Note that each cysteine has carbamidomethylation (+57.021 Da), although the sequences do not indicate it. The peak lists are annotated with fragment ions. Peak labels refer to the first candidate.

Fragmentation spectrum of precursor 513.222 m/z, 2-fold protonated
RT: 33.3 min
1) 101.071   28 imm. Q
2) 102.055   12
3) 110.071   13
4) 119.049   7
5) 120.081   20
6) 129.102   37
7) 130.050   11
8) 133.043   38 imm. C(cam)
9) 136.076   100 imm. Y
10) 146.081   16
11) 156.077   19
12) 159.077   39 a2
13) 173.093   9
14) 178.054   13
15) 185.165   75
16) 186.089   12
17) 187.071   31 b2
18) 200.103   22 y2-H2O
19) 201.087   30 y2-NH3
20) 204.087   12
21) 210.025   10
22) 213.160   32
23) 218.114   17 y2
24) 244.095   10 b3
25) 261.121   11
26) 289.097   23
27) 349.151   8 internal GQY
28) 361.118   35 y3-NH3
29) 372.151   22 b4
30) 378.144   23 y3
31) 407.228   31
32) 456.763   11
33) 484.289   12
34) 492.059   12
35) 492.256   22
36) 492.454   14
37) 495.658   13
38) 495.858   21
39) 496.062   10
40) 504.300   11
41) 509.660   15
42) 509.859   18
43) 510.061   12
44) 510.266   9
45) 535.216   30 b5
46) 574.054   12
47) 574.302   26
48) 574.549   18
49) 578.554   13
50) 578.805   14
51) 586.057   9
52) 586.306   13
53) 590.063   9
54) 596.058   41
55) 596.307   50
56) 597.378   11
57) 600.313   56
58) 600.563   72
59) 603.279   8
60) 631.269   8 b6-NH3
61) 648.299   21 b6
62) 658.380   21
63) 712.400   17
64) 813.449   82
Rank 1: DAGQYLCQA, 0.99
Calculated mass: 1024.4284 Da | Bond coverage: 6 of 8 | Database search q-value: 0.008 | Protein: Polymeric immunoglobulin receptor (PIGR, P01833) | Organism: Homo sapiens

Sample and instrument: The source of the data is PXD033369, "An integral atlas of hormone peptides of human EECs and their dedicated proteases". Organism of origin: Homo sapiens. Sample conditions: genotype: wild type. These are peptides measured without any protease digest. MS instrument: Orbitrap Exploris 480.